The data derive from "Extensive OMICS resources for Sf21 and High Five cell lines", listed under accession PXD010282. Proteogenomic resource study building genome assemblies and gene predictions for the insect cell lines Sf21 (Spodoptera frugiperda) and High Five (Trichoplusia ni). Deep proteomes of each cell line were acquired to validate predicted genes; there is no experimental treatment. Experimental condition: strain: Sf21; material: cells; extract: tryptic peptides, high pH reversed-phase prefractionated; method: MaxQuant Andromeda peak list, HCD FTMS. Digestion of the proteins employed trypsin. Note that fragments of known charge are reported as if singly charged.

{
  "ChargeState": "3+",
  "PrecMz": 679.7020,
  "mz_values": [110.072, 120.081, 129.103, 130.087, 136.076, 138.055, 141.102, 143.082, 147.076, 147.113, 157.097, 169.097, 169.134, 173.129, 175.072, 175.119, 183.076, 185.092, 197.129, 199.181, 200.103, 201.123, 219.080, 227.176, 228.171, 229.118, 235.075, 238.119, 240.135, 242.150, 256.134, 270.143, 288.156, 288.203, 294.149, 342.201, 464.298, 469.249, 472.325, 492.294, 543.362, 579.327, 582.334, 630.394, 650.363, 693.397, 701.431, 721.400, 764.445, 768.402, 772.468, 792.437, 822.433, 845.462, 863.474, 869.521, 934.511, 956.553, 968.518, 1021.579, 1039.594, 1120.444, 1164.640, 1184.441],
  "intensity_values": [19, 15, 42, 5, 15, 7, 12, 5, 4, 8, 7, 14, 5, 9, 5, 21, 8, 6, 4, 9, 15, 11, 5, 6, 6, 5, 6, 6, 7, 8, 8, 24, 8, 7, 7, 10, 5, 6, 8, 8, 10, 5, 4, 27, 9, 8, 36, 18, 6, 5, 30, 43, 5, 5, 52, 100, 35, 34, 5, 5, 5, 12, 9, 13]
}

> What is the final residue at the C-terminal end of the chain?
It is arginine (R).

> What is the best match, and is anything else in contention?
1. AGLLHSAAAAAM[Oxidation]SPAASAALLR (near certain)

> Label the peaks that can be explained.
  110.072 imm H
  141.102 int(PA-CO)
  143.082 int(AA)
  157.097 int(SP-CO)
  169.097 int(PA)
  175.119 y(1)
  185.092 int(SP)
  199.181 int(LL-CO)
  219.080 int(AM[Oxidation])
  227.176 int(LL)
  235.075 int(M[Oxidation]S)
  240.135 int(PAA)
  242.150 b(3)
  288.203 y(2)
  464.298 a(5)
  472.325 y(4)
  492.294 b(5)
  543.362 y(5)
  579.327 b(6)
  630.394 y(6)
  650.363 b(7)
  701.431 y(7)
  721.400 b(8)
  764.445 a(9)
  772.468 y(8)
  792.437 b(9)
  845.462 b(10)-H2O
  863.474 b(10)
  869.521 y(9)
  934.511 b(11)
  956.553 y(10)
  1039.594 y(11)-CH4SO

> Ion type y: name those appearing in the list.
y1, y2, y4, y5, y6, y7, y8, y9 and y10.

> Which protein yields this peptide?
Baculoviral IAP repeat-containing protein 6 isoform X1 (LOC118275459, A0A9R0DQ71, Spodoptera frugiperda), residues 3241 to 3262; the same sequence is also encoded elsewhere (other genes: 1).